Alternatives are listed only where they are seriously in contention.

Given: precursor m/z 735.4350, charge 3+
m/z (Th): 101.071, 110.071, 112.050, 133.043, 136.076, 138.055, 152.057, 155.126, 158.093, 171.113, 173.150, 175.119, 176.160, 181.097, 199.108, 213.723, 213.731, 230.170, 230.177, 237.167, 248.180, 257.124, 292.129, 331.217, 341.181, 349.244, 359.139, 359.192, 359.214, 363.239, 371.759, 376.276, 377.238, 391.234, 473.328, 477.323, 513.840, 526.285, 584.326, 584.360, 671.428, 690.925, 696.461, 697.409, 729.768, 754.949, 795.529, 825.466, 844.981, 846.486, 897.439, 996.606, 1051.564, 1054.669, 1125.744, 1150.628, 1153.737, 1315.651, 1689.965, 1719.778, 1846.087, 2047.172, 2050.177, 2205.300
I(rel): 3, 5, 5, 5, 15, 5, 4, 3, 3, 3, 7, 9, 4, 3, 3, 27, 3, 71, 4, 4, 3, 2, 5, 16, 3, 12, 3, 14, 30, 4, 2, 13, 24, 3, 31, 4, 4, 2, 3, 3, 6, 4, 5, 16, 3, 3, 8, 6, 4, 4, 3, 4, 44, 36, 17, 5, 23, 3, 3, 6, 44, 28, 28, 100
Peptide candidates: {"[TMT6plex]-EPGAIK[TMT6plex]VPEQGYTK[TMT6plex]": 0.99}
Precursor mass error: +0.5 ppm
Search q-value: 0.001
Protein: Small proline-rich protein 3 (SPRR3, Q9UBC9)
Species: Homo sapiens
Stretches of unproven order: P2-A4, P8-E9, Q10-Y12
Fragment ions: {"imm(Q)": 101.071, "imm(Y)": 136.076, "cleaved tag": 230.170, "a1+": 331.217, "b1+": 359.214, "y1+": 376.276, "y2+": 477.323, "y7++": 526.285, "b4+": 584.326, "int(PGAIK[TMT6plex])": 696.461, "b5+": 697.409, "int(PGAIK[TMT6plex]V)": 795.529, "y5+": 825.466, "y7+": 1051.564, "b6+": 1054.669, "a7+": 1125.744, "y8+": 1150.628, "b7+": 1153.737, "y13+": 1846.087}

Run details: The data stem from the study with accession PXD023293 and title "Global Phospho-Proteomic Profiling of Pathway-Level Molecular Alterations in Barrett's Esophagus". The biological source of the sample is Homo sapiens. Sample details: material: esophageal biopsy; multiplexed: Barrett's esophagus, paired adjacent normal and non-Barrett's control biopsies. Cleaved with trypsin. Instrument: Q Exactive HF-X. These are deconvoluted peaks, so an ion of higher charge, the precursor included, can appear at its 1+ m/z.